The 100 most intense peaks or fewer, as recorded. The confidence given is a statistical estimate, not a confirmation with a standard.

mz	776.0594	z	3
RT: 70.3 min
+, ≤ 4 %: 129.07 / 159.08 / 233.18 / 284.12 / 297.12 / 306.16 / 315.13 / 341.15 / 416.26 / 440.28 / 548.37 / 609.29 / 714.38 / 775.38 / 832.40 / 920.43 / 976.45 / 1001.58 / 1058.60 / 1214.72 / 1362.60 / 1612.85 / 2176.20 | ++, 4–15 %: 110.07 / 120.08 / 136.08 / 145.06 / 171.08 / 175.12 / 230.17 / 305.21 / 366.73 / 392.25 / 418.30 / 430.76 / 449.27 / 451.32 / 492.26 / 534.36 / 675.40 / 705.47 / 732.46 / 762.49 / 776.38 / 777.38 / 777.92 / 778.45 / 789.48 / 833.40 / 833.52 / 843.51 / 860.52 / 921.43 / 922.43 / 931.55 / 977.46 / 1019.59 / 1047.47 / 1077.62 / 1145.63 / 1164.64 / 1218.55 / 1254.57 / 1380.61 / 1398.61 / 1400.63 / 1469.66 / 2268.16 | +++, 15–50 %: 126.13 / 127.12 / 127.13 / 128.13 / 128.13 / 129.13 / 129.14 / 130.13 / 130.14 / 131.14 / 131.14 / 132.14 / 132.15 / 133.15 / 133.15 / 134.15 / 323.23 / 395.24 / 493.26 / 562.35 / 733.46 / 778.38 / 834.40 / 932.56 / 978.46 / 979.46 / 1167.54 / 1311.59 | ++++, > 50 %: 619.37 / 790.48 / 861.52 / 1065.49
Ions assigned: 175.12 is y1 | 306.16 is y2 | 492.26 is y4 | 832.40 is y8 | 976.45 is y10 | 392.25 is b1 | 449.27 is b2 | 562.35 is b3 | 619.37 is b4 | 732.46 is b5 | 789.48 is b6 | 860.52 is b7 | 931.55 is b8 | 534.36 is a3 | 305.21 is intact tag | 126.13 is reporter | 127.12 is reporter | 127.13 is reporter | 128.13 is reporter | 128.13 is reporter | 129.13 is reporter | 129.14 is reporter | 130.13 is reporter | 130.14 is reporter | 131.14 is reporter | 131.14 is reporter | 132.14 is reporter | 132.15 is reporter | 133.15 is reporter | 133.15 is reporter | 134.15 is reporter
Suggested sequence: (tmtpro)-SGLGLGAASGSTSGSGPADSVMR, probability 99%
Mods: a TMTpro tag on the N-terminus
Explained intensity: 46%
Organism: Rattus norvegicus
Residues the ladder does not order: S9-S13, G14-S15, G16-D19, S20-V21

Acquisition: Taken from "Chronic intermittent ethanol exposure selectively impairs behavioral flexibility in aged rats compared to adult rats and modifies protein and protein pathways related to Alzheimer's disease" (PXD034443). The origin of the sample is Rattus norvegicus. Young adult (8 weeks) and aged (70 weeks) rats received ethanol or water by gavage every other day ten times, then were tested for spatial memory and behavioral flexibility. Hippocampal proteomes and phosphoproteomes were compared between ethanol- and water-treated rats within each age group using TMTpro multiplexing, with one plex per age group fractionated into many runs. Recorded for this sample: material: hippocampus; time: young adult (8 weeks old at start); tmt mix: ethanol gavage and water gavage rats; fraction: 2. Proteolysis was carried out with trypsin. Acquisition was done on Q Exactive HF.